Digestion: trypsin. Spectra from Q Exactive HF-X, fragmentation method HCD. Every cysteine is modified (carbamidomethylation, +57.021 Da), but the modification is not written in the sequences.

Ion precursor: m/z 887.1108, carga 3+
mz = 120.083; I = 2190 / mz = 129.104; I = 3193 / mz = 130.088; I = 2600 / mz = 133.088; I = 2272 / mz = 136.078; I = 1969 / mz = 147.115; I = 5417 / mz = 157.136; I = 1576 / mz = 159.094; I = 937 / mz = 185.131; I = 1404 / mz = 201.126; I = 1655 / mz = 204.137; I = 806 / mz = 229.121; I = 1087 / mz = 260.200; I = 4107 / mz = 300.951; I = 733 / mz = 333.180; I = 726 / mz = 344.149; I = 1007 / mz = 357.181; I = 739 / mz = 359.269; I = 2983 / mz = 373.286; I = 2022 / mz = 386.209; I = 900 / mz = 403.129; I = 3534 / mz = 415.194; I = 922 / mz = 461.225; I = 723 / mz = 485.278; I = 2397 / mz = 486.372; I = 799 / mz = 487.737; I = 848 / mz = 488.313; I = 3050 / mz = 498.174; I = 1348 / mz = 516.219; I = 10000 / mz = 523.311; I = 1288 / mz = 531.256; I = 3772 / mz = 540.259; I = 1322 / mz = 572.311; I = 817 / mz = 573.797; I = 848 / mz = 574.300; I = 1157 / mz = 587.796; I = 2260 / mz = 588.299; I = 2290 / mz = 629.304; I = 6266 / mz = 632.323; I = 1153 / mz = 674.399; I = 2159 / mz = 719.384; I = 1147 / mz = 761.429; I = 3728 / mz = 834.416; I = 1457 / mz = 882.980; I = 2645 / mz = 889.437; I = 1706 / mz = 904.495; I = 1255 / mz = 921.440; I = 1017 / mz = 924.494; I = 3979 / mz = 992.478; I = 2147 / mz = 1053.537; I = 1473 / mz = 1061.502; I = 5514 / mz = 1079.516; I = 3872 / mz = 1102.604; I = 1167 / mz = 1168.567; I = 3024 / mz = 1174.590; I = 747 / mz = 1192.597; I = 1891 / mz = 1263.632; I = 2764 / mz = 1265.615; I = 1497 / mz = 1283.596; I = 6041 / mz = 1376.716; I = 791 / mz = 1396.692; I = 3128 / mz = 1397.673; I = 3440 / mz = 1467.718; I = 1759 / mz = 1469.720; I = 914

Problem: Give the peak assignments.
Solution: Imm-F 120.083 | y1-18 129.104 | y1-17 130.088 | Imm-Y 136.078 | y1 147.115 | LA-28 internal 157.136 | Imm-W 159.094 | LA internal 185.131 | SL internal 201.126 | LD internal 229.121 | y2 260.200 | LDD internal 344.149 | AADV internal 357.181 | y3 359.269 | b4 386.209 | b9(2+) 461.225 | b5 485.278 | b10-18(2+) 487.737 | y4 488.313 | b11-18(2+) 531.256 | b11(2+) 540.259 | b6 572.311 | b12-18(2+) 587.796 | b12-18(2+) iso1 588.299 | b13(2+) 632.323 | y5 674.399 | b7 719.384 | y6 761.429 | y14(2+) 834.416 | b9 921.440 | y7 924.494 | b10 992.478 | y8 1053.537 | b11-18 1061.502 | b11 1079.516 | y9 1168.567 | b12-18 1174.590 | b12 1192.597 | b13 1263.632 | y10 1283.596 | b14 1376.716 | y11 1396.692 | y12 1467.718

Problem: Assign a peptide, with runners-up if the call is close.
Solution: KAADVSFDSASLALDDEYSWEVIK [99%]

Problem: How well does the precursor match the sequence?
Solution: Compared with the calculated m/z (887.0973), the error amounts to +15.2 ppm.

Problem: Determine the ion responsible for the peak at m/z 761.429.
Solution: It is y6 at m/z 761.429: the last 6 residues (SWEVIK), charge 1+.

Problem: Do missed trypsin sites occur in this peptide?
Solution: Missed after K1; count 1.